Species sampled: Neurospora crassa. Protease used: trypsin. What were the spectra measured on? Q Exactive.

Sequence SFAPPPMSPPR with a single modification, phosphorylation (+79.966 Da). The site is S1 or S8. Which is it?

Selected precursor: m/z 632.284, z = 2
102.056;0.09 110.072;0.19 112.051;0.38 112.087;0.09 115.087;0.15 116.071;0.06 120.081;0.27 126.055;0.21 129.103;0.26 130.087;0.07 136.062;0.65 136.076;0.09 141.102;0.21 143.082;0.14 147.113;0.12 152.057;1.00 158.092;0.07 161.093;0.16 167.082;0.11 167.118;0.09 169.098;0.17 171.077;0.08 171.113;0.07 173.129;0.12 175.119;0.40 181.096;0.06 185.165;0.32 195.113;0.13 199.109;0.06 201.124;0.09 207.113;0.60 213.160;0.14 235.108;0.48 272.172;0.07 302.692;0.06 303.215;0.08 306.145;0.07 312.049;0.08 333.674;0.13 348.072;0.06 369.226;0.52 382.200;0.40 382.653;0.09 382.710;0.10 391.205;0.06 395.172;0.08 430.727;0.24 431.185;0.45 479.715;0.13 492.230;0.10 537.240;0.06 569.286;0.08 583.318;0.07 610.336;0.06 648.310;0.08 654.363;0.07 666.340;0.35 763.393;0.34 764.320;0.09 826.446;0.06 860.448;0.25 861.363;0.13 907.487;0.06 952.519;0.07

The site is S8, that is, SFAPPPMS(ph)PPR. Putting the modification on S8 matches b2+ at 235.108, y7++ at 431.185 and y8++ at 479.715; putting it on S1 does not.

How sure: 0.99
Matched peaks:
  175.119 y1+ +R
  272.172 y2+ +P
  369.226 y3+ +P
  764.320 y6+ +PMS(ph)
  861.363 y7+ +P
  431.185 y7++
  479.715 y8++ +P
  235.108 b2+ +SF
  306.145 b3+ +A
  158.092 y1-NH3+
  569.286 y5-H3PO4+
  666.340 y6-H3PO4+
  333.674 y6-H3PO4++
  763.393 y7-H3PO4+
  382.200 y7-H3PO4++
  860.448 y8-H3PO4+
  430.727 y8-H3PO4++
  207.113 a2+
  141.102 internal-AP-CO
  167.118 internal-PP-CO
  169.098 internal-AP
  195.113 internal-PP
  112.087 immonium R-NH3
  120.081 immonium F